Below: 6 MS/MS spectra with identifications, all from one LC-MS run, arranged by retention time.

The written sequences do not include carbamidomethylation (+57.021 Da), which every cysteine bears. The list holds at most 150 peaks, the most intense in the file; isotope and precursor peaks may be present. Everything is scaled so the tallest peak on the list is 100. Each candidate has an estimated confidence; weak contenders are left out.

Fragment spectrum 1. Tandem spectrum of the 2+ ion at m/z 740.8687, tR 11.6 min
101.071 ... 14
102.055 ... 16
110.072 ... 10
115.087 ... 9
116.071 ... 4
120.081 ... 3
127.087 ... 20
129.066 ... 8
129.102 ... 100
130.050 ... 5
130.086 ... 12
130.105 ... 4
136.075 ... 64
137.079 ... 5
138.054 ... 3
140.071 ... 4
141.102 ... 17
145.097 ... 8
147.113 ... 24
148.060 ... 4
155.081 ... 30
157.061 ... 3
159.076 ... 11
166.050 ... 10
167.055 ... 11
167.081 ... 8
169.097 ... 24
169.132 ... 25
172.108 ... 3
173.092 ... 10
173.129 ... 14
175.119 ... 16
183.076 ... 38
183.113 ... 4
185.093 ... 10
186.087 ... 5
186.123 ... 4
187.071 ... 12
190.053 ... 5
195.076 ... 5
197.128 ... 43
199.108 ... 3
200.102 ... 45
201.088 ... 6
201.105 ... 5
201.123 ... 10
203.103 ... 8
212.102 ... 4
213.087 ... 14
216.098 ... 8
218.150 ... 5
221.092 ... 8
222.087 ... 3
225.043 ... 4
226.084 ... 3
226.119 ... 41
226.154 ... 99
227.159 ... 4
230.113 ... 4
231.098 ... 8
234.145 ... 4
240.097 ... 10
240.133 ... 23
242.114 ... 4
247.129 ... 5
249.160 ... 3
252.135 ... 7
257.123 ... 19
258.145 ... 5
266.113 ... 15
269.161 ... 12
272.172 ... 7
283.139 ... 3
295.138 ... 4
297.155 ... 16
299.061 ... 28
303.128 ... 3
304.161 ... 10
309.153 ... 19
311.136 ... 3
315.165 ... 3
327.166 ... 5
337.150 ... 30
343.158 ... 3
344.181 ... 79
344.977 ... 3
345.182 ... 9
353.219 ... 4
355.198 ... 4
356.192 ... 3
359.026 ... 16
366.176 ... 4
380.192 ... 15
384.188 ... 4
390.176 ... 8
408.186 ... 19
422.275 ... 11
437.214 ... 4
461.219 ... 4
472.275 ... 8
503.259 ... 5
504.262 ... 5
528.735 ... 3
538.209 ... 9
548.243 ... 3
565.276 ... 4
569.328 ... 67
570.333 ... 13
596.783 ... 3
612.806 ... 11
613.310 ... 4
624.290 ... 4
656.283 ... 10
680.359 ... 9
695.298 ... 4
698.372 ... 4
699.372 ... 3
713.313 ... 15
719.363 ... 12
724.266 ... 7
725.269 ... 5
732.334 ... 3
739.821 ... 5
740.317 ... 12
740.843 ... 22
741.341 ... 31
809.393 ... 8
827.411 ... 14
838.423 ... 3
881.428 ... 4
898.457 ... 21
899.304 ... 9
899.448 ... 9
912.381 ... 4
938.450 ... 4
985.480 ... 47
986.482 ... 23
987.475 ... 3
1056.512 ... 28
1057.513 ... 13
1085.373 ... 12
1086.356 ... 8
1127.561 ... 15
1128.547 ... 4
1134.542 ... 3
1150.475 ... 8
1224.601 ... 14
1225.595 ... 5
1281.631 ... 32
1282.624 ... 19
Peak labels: 101.071 (Q immonium), 102.055 (E immonium), 130.050 (y1-18), 148.060 (y1), 172.108 (a2), 183.076 (b2-17), 200.102 (b2), 201.105 (b2 isotope), 212.102 (int. AAS-18), 226.119 (int. GPA), 230.113 (int. AAS), 240.097 (b3-17), 240.133 (int. PAA), 247.129 (y2), 257.123 (b3), 283.139 (int. QGP), 297.155 (int. GPAA), 327.166 (int. PAAS), 337.150 (b4-17), 344.181 (y3), 345.182 (y3 isotope), 355.198 (int. EPK), 408.186 (b5-17), 422.275 (int. PKPV), 472.275 (y4), 565.276 (b7-18), 569.328 (y5), 570.333 (y5 isotope), 612.806 (y12^2+), 613.310 (y12^2+ isotope), 680.359 (y6-18), 698.372 (y6), 699.372 (y6 isotope), 809.393 (y7-18), 827.411 (y7), 881.428 (y8-17), 898.457 (y8), 985.480 (y9), 986.482 (y9 isotope), 1056.512 (y10), 1057.513 (y10 isotope), 1127.561 (y11), 1224.601 (y12), 1225.595 (y12 isotope), 1281.631 (y13), 1282.624 (y13 isotope)
Best candidate: AQGPAASAEEPKPVE
Assignment confidence: firm, 99%
PTMs: none; Calculated monoisotopic mass: 1479.7205 Da; Backbone bonds with an ion: 13 of 14; Taxon: Homo sapiens; Observed mass: 1479.723 Da

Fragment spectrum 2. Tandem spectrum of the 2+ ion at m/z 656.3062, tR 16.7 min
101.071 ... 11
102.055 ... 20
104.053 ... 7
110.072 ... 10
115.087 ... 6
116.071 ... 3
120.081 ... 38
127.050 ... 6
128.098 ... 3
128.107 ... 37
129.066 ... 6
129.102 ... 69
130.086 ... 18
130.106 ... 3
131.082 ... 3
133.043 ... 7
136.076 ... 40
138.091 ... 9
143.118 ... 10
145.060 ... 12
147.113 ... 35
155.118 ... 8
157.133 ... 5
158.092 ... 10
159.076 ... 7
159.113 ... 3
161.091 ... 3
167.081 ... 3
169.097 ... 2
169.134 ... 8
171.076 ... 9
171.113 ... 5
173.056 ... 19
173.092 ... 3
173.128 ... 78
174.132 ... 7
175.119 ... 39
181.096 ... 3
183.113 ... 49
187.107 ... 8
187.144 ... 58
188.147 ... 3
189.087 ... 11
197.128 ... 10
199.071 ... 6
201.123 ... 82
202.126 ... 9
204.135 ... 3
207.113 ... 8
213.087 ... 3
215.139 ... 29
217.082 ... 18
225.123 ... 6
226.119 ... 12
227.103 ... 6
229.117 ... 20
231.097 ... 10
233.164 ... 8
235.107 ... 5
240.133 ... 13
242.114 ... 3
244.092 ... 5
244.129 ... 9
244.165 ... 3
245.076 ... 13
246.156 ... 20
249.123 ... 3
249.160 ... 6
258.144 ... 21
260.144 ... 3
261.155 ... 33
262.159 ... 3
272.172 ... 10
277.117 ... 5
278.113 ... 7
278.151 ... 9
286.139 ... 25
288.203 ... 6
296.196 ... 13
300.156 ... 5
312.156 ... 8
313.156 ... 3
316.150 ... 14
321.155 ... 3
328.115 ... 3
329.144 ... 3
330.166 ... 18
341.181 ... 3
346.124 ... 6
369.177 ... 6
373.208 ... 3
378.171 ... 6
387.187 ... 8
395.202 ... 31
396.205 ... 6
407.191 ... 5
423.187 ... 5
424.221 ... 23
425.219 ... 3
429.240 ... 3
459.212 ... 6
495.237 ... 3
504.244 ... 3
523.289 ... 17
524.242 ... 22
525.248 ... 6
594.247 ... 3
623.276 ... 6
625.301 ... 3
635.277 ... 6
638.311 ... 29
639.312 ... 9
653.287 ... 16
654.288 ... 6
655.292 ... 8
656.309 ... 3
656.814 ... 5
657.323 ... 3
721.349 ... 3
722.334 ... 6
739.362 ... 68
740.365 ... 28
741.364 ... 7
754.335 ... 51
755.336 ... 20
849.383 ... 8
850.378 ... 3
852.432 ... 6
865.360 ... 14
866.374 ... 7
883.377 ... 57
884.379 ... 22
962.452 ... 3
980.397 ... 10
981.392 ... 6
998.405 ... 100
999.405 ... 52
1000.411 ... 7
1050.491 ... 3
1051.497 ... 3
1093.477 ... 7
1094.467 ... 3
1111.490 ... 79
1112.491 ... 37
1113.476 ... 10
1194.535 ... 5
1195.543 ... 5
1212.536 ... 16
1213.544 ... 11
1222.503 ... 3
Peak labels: 102.055 (E immonium), 136.076 (Y immonium), 158.092 (y1-17), 173.128 (a2), 174.132 (a2 isotope), 175.119 (y1), 183.113 (b2-18), 187.144 (int. TL-28), 188.147 (int. TL-28 isotope), 197.128 (int. TL-18), 201.123 (b2), 202.126 (b2 isotope), 213.087 (int. ET-18), 215.139 (int. TL), 217.082 (int. DE-28), 229.117 (int. LD), 231.097 (int. ET), 245.076 (int. DE), 296.196 (b3-18), 312.156 (int. TLD-18), 313.156 (int. TLD-18 isotope), 321.155 (y2-17), 328.115 (int. DET-18), 330.166 (int. TLD), 346.124 (int. DET), 395.202 (y3), 396.205 (y3 isotope), 524.242 (y4), 525.248 (y4 isotope), 635.277 (y5-18), 653.287 (y5), 654.288 (y5 isotope), 656.309 (prec^2+), 754.335 (y6), 755.336 (y6 isotope), 865.360 (y7-18), 883.377 (y7), 884.379 (y7 isotope), 980.397 (y8-18), 981.392 (y8-18 isotope), 998.405 (y8), 999.405 (y8 isotope), 1000.411 (y8 2nd isotope), 1093.477 (y9-18), 1094.467 (y9-17), 1111.490 (y9), 1112.491 (y9 isotope), 1194.535 (y10-18), 1195.543 (y10-18 isotope), 1212.536 (y10), 1213.544 (y10 isotope)
Best candidate: VTLDETEEGYR
Assignment confidence: firm, 99%
PTMs: none; Calculated monoisotopic mass: 1310.5990 Da; Backbone bonds with an ion: 9 of 10; Taxon: Homo sapiens; Observed mass: 1310.598 Da

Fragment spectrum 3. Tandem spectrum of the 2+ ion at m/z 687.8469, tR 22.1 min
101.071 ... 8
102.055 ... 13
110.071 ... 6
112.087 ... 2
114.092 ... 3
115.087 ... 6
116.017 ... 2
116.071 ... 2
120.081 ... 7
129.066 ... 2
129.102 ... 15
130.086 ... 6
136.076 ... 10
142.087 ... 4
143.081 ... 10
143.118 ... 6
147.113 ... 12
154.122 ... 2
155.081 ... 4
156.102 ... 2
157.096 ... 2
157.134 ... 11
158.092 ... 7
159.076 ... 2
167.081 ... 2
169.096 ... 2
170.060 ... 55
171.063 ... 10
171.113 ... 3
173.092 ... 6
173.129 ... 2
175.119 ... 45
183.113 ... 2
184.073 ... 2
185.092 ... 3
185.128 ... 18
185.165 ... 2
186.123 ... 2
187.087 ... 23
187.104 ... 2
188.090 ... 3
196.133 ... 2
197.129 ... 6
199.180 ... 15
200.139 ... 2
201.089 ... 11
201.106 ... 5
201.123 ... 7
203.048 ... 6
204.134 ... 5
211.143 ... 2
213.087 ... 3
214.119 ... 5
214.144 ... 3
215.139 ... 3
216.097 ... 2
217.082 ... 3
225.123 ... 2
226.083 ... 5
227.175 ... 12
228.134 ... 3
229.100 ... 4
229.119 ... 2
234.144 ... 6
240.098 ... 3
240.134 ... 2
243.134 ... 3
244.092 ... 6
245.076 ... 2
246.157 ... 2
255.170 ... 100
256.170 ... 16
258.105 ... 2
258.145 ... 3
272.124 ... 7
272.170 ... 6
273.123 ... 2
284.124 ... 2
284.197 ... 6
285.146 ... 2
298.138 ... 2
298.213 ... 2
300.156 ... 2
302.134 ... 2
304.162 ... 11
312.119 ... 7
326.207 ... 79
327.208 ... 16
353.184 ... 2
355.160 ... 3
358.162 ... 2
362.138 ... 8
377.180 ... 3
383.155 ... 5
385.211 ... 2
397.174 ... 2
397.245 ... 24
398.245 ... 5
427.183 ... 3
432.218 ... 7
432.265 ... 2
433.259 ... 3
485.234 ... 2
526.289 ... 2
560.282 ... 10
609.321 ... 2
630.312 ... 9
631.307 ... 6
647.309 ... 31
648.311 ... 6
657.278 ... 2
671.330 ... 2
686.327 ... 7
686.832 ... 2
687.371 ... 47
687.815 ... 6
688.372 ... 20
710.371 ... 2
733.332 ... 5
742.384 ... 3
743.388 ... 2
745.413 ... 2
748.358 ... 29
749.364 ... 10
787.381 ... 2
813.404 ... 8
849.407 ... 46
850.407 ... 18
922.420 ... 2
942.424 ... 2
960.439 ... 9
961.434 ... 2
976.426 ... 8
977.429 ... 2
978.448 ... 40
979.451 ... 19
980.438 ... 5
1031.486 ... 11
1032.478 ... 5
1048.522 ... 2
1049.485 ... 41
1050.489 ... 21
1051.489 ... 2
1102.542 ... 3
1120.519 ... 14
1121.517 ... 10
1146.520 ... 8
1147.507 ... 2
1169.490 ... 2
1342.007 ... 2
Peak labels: 101.071 (Q immonium), 102.055 (E immonium), 112.087 (R-17 immonium), 114.092 (a1), 115.087 (int. AA-28), 142.087 (b1), 143.081 (int. AA), 157.134 (int. LA-28), 158.092 (y1-17), 173.092 (int. AE-28), 175.119 (y1), 185.128 (int. LA), 201.089 (int. AE), 216.097 (int. SQ), 227.175 (a2), 255.170 (b2), 272.124 (int. AAE), 284.124 (int. AET-18), 298.213 (a3), 302.134 (int. AET), 304.162 (y2), 326.207 (b3), 327.208 (b3 isotope), 385.211 (int. LAAE), 397.245 (b4), 398.245 (b4 isotope), 432.218 (y3), 526.289 (b5), 560.282 (y4), 609.321 (b6-18), 647.309 (y5), 648.311 (y5 isotope), 710.371 (b7-18), 748.358 (y6), 749.364 (y6 isotope), 849.407 (y7), 850.407 (y7 isotope), 960.439 (y8-18), 961.434 (y8-18 isotope), 978.448 (y8), 979.451 (y8 isotope), 1049.485 (y9), 1050.489 (y9 isotope), 1051.489 (y9 2nd isotope), 1120.519 (y10), 1121.517 (y10 isotope)
Best candidate: [Acetyl]-VLAAETTSQQER
Assignment confidence: firm, 99%
PTMs: acetylation on the N-terminus; Calculated monoisotopic mass: 1373.6787 Da; Backbone bonds with an ion: 11 of 11; Taxon: Homo sapiens; Observed mass: 1373.679 Da

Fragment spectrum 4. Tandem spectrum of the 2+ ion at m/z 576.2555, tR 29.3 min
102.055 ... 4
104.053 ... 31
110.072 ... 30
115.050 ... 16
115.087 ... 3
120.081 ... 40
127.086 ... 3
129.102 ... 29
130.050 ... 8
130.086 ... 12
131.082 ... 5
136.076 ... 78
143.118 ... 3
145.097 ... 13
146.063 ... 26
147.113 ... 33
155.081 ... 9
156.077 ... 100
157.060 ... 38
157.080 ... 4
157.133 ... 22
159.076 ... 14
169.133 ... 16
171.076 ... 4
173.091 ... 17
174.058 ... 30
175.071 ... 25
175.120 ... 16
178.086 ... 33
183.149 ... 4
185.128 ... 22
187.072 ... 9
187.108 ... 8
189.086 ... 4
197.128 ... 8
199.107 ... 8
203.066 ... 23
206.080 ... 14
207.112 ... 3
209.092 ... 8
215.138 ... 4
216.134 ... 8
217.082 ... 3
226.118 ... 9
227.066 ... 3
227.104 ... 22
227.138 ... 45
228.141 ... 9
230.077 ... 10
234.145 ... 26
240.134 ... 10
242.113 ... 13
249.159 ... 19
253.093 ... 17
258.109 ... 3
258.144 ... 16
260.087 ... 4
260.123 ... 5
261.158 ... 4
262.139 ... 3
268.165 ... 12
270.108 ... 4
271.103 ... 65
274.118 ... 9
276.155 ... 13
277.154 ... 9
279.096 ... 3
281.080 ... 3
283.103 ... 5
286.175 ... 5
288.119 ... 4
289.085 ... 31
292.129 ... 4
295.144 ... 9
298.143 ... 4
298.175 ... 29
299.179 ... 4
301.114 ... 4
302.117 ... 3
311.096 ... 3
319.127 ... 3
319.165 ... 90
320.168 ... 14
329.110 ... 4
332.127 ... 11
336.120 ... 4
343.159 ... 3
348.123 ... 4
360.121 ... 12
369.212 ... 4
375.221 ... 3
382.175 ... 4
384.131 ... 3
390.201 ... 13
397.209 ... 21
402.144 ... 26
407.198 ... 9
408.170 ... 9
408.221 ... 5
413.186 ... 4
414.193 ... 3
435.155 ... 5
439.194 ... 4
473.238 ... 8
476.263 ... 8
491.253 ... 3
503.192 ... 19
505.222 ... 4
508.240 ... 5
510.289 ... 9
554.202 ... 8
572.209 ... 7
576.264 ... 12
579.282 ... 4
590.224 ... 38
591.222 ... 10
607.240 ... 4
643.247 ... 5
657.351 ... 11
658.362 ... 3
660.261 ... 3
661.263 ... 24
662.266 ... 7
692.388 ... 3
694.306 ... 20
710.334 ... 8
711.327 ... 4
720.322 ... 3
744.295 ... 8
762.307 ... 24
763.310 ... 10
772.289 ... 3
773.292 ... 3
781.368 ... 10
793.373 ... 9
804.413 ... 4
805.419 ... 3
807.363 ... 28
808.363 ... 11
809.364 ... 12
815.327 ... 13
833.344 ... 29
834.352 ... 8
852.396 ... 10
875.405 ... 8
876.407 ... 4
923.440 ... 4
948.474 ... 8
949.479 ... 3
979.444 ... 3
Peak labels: 104.053 (M immonium), 110.072 (H immonium), 136.076 (Y immonium), 156.077 (y1), 157.080 (y1 isotope), 178.086 (a1), 206.080 (b1), 242.113 (int. TAS-18), 253.093 (y2-18), 260.123 (int. TAS), 268.165 (int. LAT-18), 271.103 (y2), 286.175 (int. LAT), 319.165 (b2), 320.168 (b2 isotope), 348.123 (int. TMD), 384.131 (y3-18), 390.201 (b3), 402.144 (y3), 408.170 (y8-18^2+), 435.155 (int. STMD), 473.238 (b4-18), 491.253 (b4), 503.192 (y4), 572.209 (y5-18), 590.224 (y5), 591.222 (y5 isotope), 643.247 (y6-18), 661.263 (y6), 662.266 (y6 isotope), 744.295 (y7-18), 762.307 (y7), 763.310 (y7 isotope), 815.327 (y8-18), 833.344 (y8), 834.352 (y8 isotope)
Best candidate: [Acetyl]-YLATASTMDH
Assignment confidence: firm, 99%
PTMs: acetylation on the N-terminus; Calculated monoisotopic mass: 1150.4965 Da; Backbone bonds with an ion: 9 of 9; Taxon: Homo sapiens; Observed mass: 1150.496 Da

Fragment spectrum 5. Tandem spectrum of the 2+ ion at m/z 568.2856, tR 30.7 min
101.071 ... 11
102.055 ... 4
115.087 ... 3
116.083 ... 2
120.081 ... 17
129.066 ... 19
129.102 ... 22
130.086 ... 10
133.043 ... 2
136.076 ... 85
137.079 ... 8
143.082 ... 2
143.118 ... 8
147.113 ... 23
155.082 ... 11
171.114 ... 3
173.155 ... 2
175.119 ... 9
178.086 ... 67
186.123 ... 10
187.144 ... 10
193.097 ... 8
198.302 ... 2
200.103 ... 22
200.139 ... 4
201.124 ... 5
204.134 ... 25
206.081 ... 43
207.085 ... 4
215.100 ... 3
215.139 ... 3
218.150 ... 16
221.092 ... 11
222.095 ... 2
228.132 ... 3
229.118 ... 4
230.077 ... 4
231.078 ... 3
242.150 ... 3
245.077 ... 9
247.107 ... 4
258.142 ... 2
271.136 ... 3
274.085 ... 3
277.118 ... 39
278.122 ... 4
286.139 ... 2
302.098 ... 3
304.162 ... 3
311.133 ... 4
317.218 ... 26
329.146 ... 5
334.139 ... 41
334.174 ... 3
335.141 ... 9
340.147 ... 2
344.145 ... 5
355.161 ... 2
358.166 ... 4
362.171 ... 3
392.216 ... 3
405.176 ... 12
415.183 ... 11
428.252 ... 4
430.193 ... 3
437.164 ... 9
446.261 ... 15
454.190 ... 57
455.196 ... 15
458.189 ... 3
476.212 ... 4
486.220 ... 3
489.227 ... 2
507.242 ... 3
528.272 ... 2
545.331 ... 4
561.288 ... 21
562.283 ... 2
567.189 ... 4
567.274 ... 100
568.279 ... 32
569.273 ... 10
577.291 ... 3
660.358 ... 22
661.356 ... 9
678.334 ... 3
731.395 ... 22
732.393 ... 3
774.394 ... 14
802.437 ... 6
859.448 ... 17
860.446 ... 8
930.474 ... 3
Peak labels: 101.071 (int. AG-28), 102.055 (E immonium), 115.087 (int. AA-28), 129.066 (int. AG), 129.102 (y1-18), 130.086 (y1-17), 136.076 (Y immonium), 137.079 (Y immonium isotope), 143.082 (int. AA), 143.118 (int. AV-28), 147.113 (y1), 171.114 (int. AV), 178.086 (a1), 186.123 (y2-18), 200.103 (int. AGA), 204.134 (y2), 206.081 (b1), 207.085 (b1 isotope), 215.100 (int. VD), 242.150 (int. AAV), 245.077 (int. DE), 277.118 (b2), 278.122 (b2 isotope), 286.139 (int. AVD), 317.218 (y3), 334.139 (b3), 335.141 (b3 isotope), 344.145 (int. VDE), 405.176 (b4), 415.183 (int. AVDE), 428.252 (y4-18), 446.261 (y4), 476.212 (b5), 561.288 (y5), 660.358 (y6), 661.356 (y6 isotope), 731.395 (y7), 732.393 (y7 isotope), 802.437 (y8), 859.448 (y9), 860.446 (y9 isotope)
Best candidate: [Acetyl]-YAGAAVDELGK
Assignment confidence: firm, 99%
PTMs: acetylation on the N-terminus; Calculated monoisotopic mass: 1134.5557 Da; Backbone bonds with an ion: 10 of 10; Taxon: Homo sapiens; Observed mass: 1134.557 Da

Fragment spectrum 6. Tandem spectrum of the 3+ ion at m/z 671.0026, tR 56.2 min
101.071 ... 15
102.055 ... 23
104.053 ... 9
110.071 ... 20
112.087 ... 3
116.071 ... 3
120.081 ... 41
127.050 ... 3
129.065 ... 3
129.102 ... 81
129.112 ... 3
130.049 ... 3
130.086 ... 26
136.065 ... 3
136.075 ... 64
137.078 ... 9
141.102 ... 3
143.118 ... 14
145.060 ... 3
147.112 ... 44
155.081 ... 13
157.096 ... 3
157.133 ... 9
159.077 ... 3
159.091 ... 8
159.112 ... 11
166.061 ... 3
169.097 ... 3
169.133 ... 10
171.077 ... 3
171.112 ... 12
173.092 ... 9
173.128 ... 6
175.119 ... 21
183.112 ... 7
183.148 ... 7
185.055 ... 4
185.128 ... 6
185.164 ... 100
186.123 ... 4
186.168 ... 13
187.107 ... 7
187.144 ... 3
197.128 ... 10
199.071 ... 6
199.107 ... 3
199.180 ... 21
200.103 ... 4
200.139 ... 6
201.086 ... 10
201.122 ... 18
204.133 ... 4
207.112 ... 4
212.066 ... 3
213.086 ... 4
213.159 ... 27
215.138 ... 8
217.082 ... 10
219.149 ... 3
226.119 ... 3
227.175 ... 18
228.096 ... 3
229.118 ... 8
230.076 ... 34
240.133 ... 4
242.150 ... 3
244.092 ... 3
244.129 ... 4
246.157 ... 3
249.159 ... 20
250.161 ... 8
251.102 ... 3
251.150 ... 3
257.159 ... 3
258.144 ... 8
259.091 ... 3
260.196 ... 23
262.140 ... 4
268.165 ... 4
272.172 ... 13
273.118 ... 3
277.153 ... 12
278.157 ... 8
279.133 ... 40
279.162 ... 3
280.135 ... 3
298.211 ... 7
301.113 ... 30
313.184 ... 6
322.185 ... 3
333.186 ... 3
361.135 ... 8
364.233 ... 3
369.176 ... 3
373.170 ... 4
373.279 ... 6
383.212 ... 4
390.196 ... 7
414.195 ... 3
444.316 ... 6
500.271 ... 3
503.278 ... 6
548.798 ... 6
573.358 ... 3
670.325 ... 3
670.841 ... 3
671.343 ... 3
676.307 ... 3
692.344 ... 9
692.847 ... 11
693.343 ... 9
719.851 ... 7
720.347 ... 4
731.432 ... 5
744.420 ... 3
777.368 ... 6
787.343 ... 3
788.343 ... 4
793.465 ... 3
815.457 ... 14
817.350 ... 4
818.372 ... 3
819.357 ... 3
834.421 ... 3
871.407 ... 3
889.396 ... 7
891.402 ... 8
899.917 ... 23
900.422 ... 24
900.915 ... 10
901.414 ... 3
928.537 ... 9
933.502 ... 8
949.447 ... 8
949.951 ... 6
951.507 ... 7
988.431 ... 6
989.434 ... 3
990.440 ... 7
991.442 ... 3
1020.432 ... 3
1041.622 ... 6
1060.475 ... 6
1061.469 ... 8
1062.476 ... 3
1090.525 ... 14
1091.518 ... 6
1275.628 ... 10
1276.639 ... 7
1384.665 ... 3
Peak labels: 102.055 (E immonium), 129.102 (y1-18), 130.086 (y1-17), 136.075 (Y immonium), 137.078 (Y immonium isotope), 147.112 (y1), 185.164 (a2), 186.168 (a2 isotope), 187.144 (y3^2+), 213.159 (b2), 226.119 (int. VGS-18), 244.129 (int. VGS), 260.196 (y2), 298.211 (int. ALL), 361.135 (int. GSTD), 373.170 (int. KDE), 373.279 (y3), 444.316 (y4), 573.358 (y5), 719.851 (y13^2+), 720.347 (y13^2+ isotope), 731.432 (y7), 777.368 (y14^2+), 871.407 (y16^2+), 891.402 (y17-17^2+), 899.917 (y17^2+), 900.422 (y17^2+ isotope), 949.447 (y18^2+), 949.951 (y18^2+ isotope), 1090.525 (y10), 1275.628 (y12), 1276.639 (y12 isotope)
Best candidate: IVGSTDYGKDEDSAEALLK
Assignment confidence: firm, 99%
PTMs: none; Calculated monoisotopic mass: 2009.9793 Da; Backbone bonds with an ion: 13 of 18; Taxon: Homo sapiens; Observed mass: 2009.986 Da

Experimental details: The analysed material came from Homo sapiens. MS/MS fragmentation: HCD.